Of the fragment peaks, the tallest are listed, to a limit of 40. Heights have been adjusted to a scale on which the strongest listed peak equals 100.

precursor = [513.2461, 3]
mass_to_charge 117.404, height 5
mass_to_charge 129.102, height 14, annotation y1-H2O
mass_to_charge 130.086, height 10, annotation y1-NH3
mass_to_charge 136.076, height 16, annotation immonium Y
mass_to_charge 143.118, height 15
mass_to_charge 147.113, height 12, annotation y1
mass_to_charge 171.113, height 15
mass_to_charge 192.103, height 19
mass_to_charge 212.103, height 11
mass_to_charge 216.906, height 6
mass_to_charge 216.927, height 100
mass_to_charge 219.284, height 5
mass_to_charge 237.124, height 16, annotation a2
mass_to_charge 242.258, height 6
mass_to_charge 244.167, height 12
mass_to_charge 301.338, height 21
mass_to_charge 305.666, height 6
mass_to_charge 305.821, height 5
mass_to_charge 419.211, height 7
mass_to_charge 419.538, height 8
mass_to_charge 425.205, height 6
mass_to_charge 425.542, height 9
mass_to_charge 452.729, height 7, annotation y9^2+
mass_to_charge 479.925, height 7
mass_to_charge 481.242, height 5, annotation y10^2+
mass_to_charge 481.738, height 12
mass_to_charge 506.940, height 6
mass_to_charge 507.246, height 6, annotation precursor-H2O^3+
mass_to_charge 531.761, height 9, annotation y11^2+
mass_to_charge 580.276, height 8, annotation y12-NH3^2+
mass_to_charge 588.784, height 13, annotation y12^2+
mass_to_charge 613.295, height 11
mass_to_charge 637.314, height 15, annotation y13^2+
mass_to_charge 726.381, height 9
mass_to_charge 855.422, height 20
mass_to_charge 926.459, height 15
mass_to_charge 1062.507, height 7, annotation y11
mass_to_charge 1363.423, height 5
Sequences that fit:
  YTPNTGPSADRSGSK [90%]
Calculated monoisotopic mass: 1536.7168 Da
Error: -0.2 ppm
From protein: MAM domain-containing glycosylphosphatidylinositol anchor protein 2 (Mdga2, P60755)
Order taken from the database: Y1-T2, P7-S14

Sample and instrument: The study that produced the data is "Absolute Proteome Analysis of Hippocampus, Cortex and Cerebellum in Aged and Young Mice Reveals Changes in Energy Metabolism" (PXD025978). The biological material was derived from Mus musculus. The sample: strain: C57BL/10J; extract: SDS lysate, MED FASP LysC and trypsin digest. Proteins were proteolysed with trypsin. Fragmentation was carried out by HCD, with Q Exactive HF as the instrument.